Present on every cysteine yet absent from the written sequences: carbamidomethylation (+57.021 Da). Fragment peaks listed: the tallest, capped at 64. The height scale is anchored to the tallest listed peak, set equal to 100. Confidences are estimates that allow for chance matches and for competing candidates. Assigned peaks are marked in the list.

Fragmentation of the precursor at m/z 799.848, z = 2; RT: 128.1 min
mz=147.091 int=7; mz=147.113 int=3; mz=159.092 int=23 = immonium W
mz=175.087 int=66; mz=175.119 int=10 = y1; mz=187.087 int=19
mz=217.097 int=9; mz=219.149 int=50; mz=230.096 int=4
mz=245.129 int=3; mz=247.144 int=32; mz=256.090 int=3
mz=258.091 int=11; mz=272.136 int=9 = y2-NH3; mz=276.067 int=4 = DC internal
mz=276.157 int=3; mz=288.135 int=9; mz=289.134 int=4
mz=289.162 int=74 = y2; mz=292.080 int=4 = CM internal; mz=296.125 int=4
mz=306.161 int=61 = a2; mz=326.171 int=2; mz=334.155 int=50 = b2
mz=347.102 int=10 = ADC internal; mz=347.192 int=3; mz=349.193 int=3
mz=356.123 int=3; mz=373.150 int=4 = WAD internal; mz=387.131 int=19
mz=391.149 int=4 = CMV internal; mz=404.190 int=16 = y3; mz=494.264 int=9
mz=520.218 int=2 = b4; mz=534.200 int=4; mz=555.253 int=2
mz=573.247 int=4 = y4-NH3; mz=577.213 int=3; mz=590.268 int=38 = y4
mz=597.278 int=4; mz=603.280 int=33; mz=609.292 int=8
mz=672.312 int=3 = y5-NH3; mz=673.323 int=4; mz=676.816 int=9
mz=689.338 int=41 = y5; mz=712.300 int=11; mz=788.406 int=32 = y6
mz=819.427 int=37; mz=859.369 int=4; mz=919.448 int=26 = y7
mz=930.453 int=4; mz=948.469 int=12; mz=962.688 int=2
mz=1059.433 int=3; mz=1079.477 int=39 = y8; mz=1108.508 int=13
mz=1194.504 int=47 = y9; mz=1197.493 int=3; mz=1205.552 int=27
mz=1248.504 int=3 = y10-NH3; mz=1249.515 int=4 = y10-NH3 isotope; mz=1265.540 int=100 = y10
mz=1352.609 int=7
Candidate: FWADCMVVWDNR (prob. 99%)
Molecular formula: C72H99N19O19S2; Backbone bonds with an ion: 10 of 11; Protein match: Uncharacterized protein (B9G79_15205, A0A1Z3NBF5); Observed mass: 1597.681 Da

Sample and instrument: Sample details: organism: Bdellovibrio bacteriovorus; material: cells; extract: whole cell extract; method: Q Exactive, HCD, 120 min gradient. Proteins were cut into peptides with trypsin. Fragmentation was carried out by HCD.